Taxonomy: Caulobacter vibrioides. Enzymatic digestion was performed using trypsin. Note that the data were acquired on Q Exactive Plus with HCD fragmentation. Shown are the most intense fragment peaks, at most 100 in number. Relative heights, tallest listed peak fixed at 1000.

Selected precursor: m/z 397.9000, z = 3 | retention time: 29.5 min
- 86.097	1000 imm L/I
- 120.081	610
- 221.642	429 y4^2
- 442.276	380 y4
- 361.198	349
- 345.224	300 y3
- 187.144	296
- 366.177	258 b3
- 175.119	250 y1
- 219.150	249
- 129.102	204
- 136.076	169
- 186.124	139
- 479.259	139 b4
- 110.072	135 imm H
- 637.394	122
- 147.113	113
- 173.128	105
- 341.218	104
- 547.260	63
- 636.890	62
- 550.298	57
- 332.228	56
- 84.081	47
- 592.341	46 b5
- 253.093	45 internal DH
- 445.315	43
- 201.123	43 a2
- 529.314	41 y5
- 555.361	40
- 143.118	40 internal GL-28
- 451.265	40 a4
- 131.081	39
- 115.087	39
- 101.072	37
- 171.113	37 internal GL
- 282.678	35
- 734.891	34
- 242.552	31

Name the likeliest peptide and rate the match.
LDHILASPGLR, probability 99%